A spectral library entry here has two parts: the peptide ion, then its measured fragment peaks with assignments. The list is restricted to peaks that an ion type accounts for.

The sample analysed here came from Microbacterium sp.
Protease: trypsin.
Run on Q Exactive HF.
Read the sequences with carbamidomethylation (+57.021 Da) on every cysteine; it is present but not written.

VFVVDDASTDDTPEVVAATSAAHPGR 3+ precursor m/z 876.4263
199.15 46 internal-VV
219.15 482 a2+
227.10 112 internal-PE
247.14 999 b2+
314.17 42 internal-VVD
326.17 49 internal-PEV
329.19 362 y3+
330.13 45 internal-VDD
346.21 330 b3+
401.17 25 internal-VDDA
466.25 91 y4+
537.29 101 y5+
608.33 49 y6+
695.35 86 y7+
796.41 114 y8+
867.44 130 y9+
938.49 270 y10+
1037.55 209 y11+
1136.62 48 y12+
1265.65 33 y13+
1362.71 358 y14+
Confidence: secure, 99%

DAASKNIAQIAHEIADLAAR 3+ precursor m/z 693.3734
143.08 26 internal-AA
157.13 72 internal-IA-CO
158.09 42 y1-NH3+
159.08 681 a2+
175.12 393 y1+
181.11 70 internal-AH-CO
185.13 39 internal-IA
187.07 999 b2+
198.12 96 internal-SK-H2O
200.10 104 internal-AQ
200.14 151 internal-NI-CO
209.10 134 internal-AH
216.13 391 internal-SK
228.13 175 internal-NI
242.15 167 internal-QI
246.16 33 y2+
249.10 37 internal-HE-H2O
258.11 417 b3+
267.11 129 internal-HE
299.17 67 internal-NIA
313.19 174 internal-IAQ
317.19 79 y3+
330.18 24 internal-SKN
338.14 70 internal-AHE
345.14 112 b4+
384.23 25 internal-AQIA
401.21 24 internal-ASKN
427.23 34 internal-NIAQ
430.28 653 y4+
451.23 28 internal-IAHE
455.23 26 b5-H2O+
473.23 35 b5+
498.27 100 y9++
545.30 112 y5+
569.27 31 b6-H2O+
587.28 94 b6+
616.34 387 y6+
675.34 27 b13++
700.37 135 b7+
729.43 573 y7+
771.39 125 b8+
803.44 30 y15++
840.45 26 y8-H2O+
858.47 710 y8+
899.45 197 b9+
995.53 590 y9+
1066.57 406 y10+
1083.58 144 b11+
1179.64 159 y11+
1307.71 69 y12+
1378.73 85 y13+
Confidence: secure, 99%

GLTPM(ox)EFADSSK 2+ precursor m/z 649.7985
129.10 677 y1-H2O+
143.12 981 a2+
147.11 162 y1+
171.11 999 b2+
245.09 147 internal-PM(ox)
272.16 191 b3+
321.18 391 y3+
654.31 136 y6+
783.35 421 y7+
930.38 138 y8+
963.44 597 y9-CH4SO+
1027.44 550 y9+
Confidence: secure, 99%

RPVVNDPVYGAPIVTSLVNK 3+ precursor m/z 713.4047
147.11 94 y1+
169.10 29 internal-AP
169.13 257 internal-PV-CO
183.15 599 internal-PI-CO
193.10 28 internal-YG-CO
197.13 157 internal-PV
201.12 76 internal-VT
211.14 416 internal-PI
221.09 350 internal-YG
226.12 119 internal-GAP
230.08 27 internal-ND
243.15 40 y2-H2O+
261.16 235 y2+
284.16 35 internal-TSL-H2O
292.13 39 internal-YGA
296.20 23 internal-PVV
302.17 27 internal-TSL
310.21 169 internal-PIV
314.21 27 internal-IVT
322.19 37 y6-H2O++
341.19 29 b6++
360.23 73 y3+
389.71 90 b7++
411.26 72 internal-PIVT
452.30 27 b4+
473.31 41 y4+
485.80 33 y9++
486.30 35 y9++ isotope
498.29 40 internal-PIVTS
566.34 65 b5+
611.38 32 internal-PIVTSL
661.39 259 y6+
663.36 41 b6-H2O+
664.35 73 b6-NH3+
681.37 999 b6+
760.46 436 y7+
778.42 226 b7+
849.50 209 a8+
859.48 42 b8-H2O+
873.54 101 y8+
877.49 923 b8+
970.59 748 y9+
1040.54 27 b9+
1097.58 156 b10+
1098.64 251 y11+
1140.61 169 a11+
1168.61 333 b11+
1261.71 117 y12+
1262.71 122 y12+ isotope
Confidence: secure, 99%